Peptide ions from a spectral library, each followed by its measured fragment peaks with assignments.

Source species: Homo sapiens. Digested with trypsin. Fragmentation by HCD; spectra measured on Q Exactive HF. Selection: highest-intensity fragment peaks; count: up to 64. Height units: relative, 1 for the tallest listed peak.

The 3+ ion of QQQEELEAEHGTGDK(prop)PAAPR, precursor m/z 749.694
175.120 0.37 y1
190.054 0.26
212.102 0.13
239.116 0.22 b2-H2O
240.098 0.64 b2-NH3
257.125 0.23 b2
258.108 0.16 int. QE
272.173 0.29 y2
312.177 0.18
319.094 0.15
351.130 0.18
368.156 0.42 b3-NH3
440.286 0.16
480.173 0.13
497.197 0.14 b4-NH3
511.301 0.75 y5
572.790 0.14
581.803 0.46 y11++
590.333 0.17
602.762 0.13 b10-H2O++
646.327 0.13 y12++
671.349 0.13
672.401 0.59
672.913 0.22
681.839 0.27 y13++
682.331 0.19
695.424 0.72 y6
708.375 0.14
716.882 0.18
717.389 1.00
718.383 0.13
730.391 0.18
737.363 0.19 y14-H2O++
738.014 0.37
739.411 0.29
739.903 0.21
740.889 0.20
741.424 0.17
741.942 0.36
742.431 0.17
743.693 0.88 prec-H2O+++
746.366 0.35 y14++
802.909 0.51 y15++
858.420 0.17 y16-H2O++
867.450 0.62
867.925 0.29
868.442 0.25
903.540 0.62
922.946 0.20 y17-H2O++
923.495 0.32
931.953 0.36 y17++
968.519 0.33 y9
986.966 0.15 y18-H2O++
987.470 0.42 y18-NH3++
995.587 0.13
995.945 0.18
996.468 0.23
1025.541 1.00 y10
1067.465 0.27 b9-H2O
1068.452 0.16 b9-NH3
1108.619 0.18
1162.605 0.35 y11
1308.691 0.15
1362.659 0.13
Probability correct: 0.90

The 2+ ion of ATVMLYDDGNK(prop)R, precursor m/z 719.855
110.072 0.10
131.082 0.56
136.077 0.10 immonium Y
140.107 0.93
155.082 0.09 b2-H2O
157.135 0.15
158.093 0.09 y1-NH3
159.077 0.54
173.093 0.11 b2
175.119 0.78 y1
185.166 0.11
186.088 0.09
201.088 0.07
213.161 0.11
217.139 0.12
217.542 0.09
228.099 0.30
231.118 0.11
244.167 0.10 a3
245.134 0.13
246.110 0.17
254.151 0.70 b3-H2O
272.164 0.55 b3
274.105 0.14
299.136 0.10
303.256 0.14
314.149 0.15
327.205 0.08
338.183 0.22
359.245 0.12 y2
389.135 0.14
399.211 0.10
403.204 0.12 b4
409.220 0.32
498.282 0.10 b5-H2O
499.294 0.08
513.784 0.23
514.292 0.15
530.304 0.39 y4
543.369 0.07
564.304 0.09
593.342 0.46
645.335 0.45 y5
710.408 0.13
710.899 0.13
760.361 0.68 y6
777.465 0.66
890.549 0.27
891.563 0.19
913.563 0.18
923.418 1.00 y7
997.575 0.21
998.566 0.12
1005.573 0.31
1026.631 0.17
1036.506 0.57 y8
1120.603 0.46
1122.639 0.13
1167.584 0.44
1191.645 0.14
1192.666 0.15
1253.785 0.08
1254.678 0.09
1278.687 0.19
Probability correct: 0.90

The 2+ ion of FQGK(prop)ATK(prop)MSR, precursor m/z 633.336
101.072 0.09 immonium Q
102.056 0.03
110.055 0.04
110.071 0.05
120.081 0.80 immonium F
129.103 0.27
130.087 0.14
140.107 0.47
145.061 0.04
147.113 0.27
157.134 0.04
165.103 0.43
172.072 0.04
173.056 0.05
175.119 0.13 y1
183.113 0.04
185.165 0.04
186.089 0.05 int. QG
190.083 0.05
202.082 0.05
202.155 0.03
228.171 0.04
242.082 0.05
242.150 0.05 int. GK(prop)
246.182 0.17
259.109 0.14 b2-NH3
262.152 0.10 y2
273.120 0.04
276.134 0.28 b2
283.104 0.03
301.115 0.07
313.188 0.04 int. GK(prop)A
333.157 0.04 b3
350.182 0.03
353.181 0.07
390.210 0.03
393.192 0.08 y3
451.723 0.07
482.238 0.04
550.799 0.14 y9-H2O++
577.314 0.09 y4
607.308 0.04
615.345 0.05
615.821 0.16
624.822 0.03 prec-NH3++
666.359 0.05
678.361 0.24 y5
688.340 0.03
731.391 0.04 y6-H2O
749.399 0.51 y6
818.393 0.03
819.404 0.11
850.477 0.03
892.435 0.05
902.443 0.07
920.447 0.19
933.525 0.11 y7
973.526 0.04
975.497 0.04
990.543 1.00 y8
1019.521 0.26
1090.586 0.09
1101.575 0.03 y9-NH3
1118.589 0.14
Probability correct: 0.90